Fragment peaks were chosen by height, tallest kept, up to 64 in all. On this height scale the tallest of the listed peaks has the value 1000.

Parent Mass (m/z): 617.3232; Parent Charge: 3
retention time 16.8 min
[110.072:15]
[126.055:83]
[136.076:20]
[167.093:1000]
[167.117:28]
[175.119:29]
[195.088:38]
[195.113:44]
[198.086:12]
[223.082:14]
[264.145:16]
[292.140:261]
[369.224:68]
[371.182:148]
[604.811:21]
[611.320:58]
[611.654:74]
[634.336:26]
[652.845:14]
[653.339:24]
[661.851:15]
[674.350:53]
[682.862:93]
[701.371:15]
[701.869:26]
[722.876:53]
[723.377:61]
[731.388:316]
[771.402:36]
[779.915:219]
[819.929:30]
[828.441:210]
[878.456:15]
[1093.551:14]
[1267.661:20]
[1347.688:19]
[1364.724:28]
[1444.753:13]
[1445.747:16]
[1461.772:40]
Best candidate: [+57.0215]-HPPPPPFQNQQRPPR (confidence 75%); else H[+57.0215]PPPPPFQNQQRPPR (confidence 15%)
The fragments leave the site open.
Species: Homo sapiens
Measured neutral mass: 1848.948 Da
Peak labels (top candidate): a1 (167.093), y12²⁺ (731.388), b2 (292.140), y13²⁺ (779.915), y14²⁺ (828.441), b3-H2O (371.182), y11²⁺ (682.862), p-NH3³⁺ (611.654), y3 (369.224), y12-NH3²⁺ M+1 (723.377), p-H2O³⁺ (611.320), y12-NH3²⁺ (722.876), y11-NH3²⁺ (674.350), int. PP (195.113), y12 (1461.772), b1 (195.088), y13-NH3²⁺ (771.402), y14-NH3²⁺ (819.929), y1 (175.119), int. PP-CO (167.117), y11 (1364.724), y10²⁺ (634.336), y10 (1267.661), y11-NH3 (1347.688), a2 (264.145), y12-NH3 M+1 (1445.747), imm. H (110.072), y7-NH3 (878.456), y12-NH3 (1444.753)

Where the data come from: Sample species: Homo sapiens. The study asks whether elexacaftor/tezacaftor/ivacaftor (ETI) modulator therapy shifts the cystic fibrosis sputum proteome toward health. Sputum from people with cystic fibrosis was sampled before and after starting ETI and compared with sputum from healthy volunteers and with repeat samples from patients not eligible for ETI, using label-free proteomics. Conditions of this sample: material: sputum. Protease for the digest: trypsin. The data come from Q Exactive HF.